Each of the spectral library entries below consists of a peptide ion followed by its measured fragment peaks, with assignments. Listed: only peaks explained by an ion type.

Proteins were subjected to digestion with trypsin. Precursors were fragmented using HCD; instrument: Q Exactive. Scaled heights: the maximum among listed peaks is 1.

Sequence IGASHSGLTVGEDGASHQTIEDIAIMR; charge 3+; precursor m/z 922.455
(197.103,0.13) [int. SH-CO],
(225.098,0.45) [int. SH],
(242.149,0.12) [b3],
(266.124,0.12) [int. HQ],
(289.132,0.11) [y2-NH3],
(306.159,0.20) [y2],
(311.171,0.08) [b4-H2O],
(353.156,0.21) [int. SHQ],
(419.243,0.11) [y3],
(438.245,0.35) [a5],
(448.229,0.19) [b5-H2O],
(466.240,0.41) [b5],
(490.280,0.20) [y4],
(535.262,0.16) [b6-H2O],
(553.272,0.35) [b6],
(603.364,0.70) [y5],
(610.294,0.17) [b7],
(663.845,0.30) [y11²⁺],
(695.386,0.10) [a8],
(707.360,0.12) [y12²⁺],
(718.391,0.26) [y6],
(723.379,0.26) [b8],
(771.391,0.34) [y14²⁺],
(779.865,0.11) [b17-H2O²⁺],
(806.416,0.15) [b9-H2O],
(824.427,0.11) [b9],
(828.903,0.12) [y15²⁺],
(847.434,0.47) [y7],
(852.899,0.21) [b18²⁺],
(884.758,0.11) [y26³⁺],
(885.094,0.25) [y26³⁺+i],
(894.418,0.11) [b19-H2O²⁺],
(903.423,0.09) [b19²⁺],
(905.489,0.15) [b10-H2O],
(916.452,0.25) [prec-H2O³⁺],
(916.786,0.58) [prec-NH3³⁺],
(960.519,0.39) [y8],
(971.468,0.15) [y18²⁺],
(971.971,0.21) [y18²⁺+i],
(1021.993,0.25) [y19²⁺],
(1061.565,1.00) [y9],
(1082.001,0.13) [b22²⁺],
(1098.537,0.08) [y21-NH3²⁺],
(1107.046,0.24) [y21²⁺],
(1107.547,0.41) [y21²⁺+i],
(1141.554,0.09) [y22-H2O²⁺],
(1142.056,0.15) [y22-NH3²⁺],
(1150.561,0.36) [y22²⁺],
(1151.063,0.60) [y22²⁺+i],
(1171.613,0.12) [y10-H2O],
(1172.604,0.23) [y10-NH3],
(1189.625,0.66) [y10],
(1224.585,0.19) [b13],
(1326.687,0.20) [y11],
(1352.644,0.13) [b15],
(1413.714,0.19) [y12],
(1421.662,0.10) [b16-H2O],
(1422.664,0.12) [b16-H2O+i],
(1439.674,0.14) [b16],
(1541.772,0.10) [y14],
(1842.863,0.11) [y17]
P(correct): 0.99

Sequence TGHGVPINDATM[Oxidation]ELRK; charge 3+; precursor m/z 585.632
(129.102,0.13) [y1-H2O],
(130.086,0.05) [y1-NH3],
(147.113,0.10) [y1],
(159.076,0.06) [b2],
(183.149,0.33) [int. PI-CO],
(195.087,0.25) [int. GH],
(200.139,0.17) [y3-NH3²⁺],
(211.144,0.11) [int. PI],
(228.134,0.32) [int. IN],
(230.077,0.20) [int. ND],
(252.109,0.05) [int. GHG],
(266.137,0.06) [b6-H2O²⁺],
(275.142,0.28) [b6²⁺],
(278.125,0.11) [b3-H2O],
(294.156,0.18) [int. HGV],
(296.135,0.27) [b3],
(301.114,0.06) [int. NDA],
(303.214,0.11) [y2],
(314.692,0.04) [y5-CH4SO²⁺],
(325.187,0.13) [int. PIN],
(346.692,0.05) [y5²⁺],
(353.157,0.41) [b4],
(365.217,0.11) [y6-CH4SO²⁺],
(388.707,0.09) [b8²⁺],
(391.208,0.06) [int. HGVP],
(397.215,0.17) [y6²⁺],
(400.734,0.05) [y7-CH4SO²⁺],
(416.298,0.20) [y3],
(424.230,0.27) [a5],
(432.734,0.08) [y7²⁺],
(434.213,0.10) [b5-H2O],
(440.214,0.21) [int. PIND],
(446.219,0.18) [b9²⁺],
(452.225,1.00) [b5],
(532.945,0.10) [y14³⁺],
(545.341,0.25) [y4],
(547.270,0.10) [y9²⁺],
(549.278,0.19) [b6],
(564.298,0.05) [prec-CH4SO³⁺],
(579.630,0.04) [prec-H2O³⁺],
(620.338,0.15) [y11-CH4SO²⁺],
(628.377,0.23) [y5-CH4SO],
(634.368,0.04) [a7],
(643.332,0.06) [y11-H2O²⁺],
(652.337,0.31) [y11²⁺],
(652.839,0.32) [y11²⁺+i],
(662.362,0.20) [b7],
(692.375,0.22) [y5],
(701.872,0.04) [y12²⁺],
(729.425,0.34) [y6-CH4SO],
(776.406,0.08) [b8],
(793.424,0.30) [y6],
(800.464,0.13) [y7-CH4SO],
(864.462,0.10) [y7],
(891.431,0.08) [b9],
(915.487,0.13) [y8-CH4SO],
(962.470,0.04) [b10],
(979.485,0.11) [y8],
(1029.536,0.16) [y9-CH4SO],
(1093.529,0.15) [y9]
P(correct): 0.99